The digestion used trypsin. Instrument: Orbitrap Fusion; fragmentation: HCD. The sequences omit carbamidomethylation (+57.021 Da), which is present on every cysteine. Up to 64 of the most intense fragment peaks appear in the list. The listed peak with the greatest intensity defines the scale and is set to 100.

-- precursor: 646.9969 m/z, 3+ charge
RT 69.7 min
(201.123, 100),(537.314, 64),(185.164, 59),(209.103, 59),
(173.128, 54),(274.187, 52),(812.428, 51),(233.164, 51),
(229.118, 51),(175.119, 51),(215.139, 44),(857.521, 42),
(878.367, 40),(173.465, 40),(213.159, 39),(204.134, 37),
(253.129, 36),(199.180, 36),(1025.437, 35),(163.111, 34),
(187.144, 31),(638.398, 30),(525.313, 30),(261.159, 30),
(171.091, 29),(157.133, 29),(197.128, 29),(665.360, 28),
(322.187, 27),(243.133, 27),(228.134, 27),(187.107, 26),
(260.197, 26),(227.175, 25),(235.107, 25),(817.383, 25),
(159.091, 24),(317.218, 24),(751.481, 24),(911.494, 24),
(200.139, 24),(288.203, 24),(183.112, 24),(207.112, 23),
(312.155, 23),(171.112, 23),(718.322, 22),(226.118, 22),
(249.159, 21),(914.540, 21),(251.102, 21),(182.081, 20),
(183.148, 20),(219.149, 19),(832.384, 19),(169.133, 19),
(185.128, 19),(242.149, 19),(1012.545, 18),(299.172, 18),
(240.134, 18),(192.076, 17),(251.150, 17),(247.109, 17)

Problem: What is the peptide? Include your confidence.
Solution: AHLDYYDFYLLHALGK - very strong

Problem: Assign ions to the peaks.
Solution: y2-NH3 at 187.11, y2 at 204.13, b2 at 209.10, y3 at 317.22, b3 at 322.19, y5 at 525.31, y6 at 638.40, y7 at 751.48, b7 at 878.37, y8 at 914.54, b8 at 1025.44

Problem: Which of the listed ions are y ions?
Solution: y2, y3, y5, y6, y7 and y8.

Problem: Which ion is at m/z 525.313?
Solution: m/z 525.313: y5, the last 5 residues (HALGK), charge 1+.

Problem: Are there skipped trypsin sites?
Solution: None.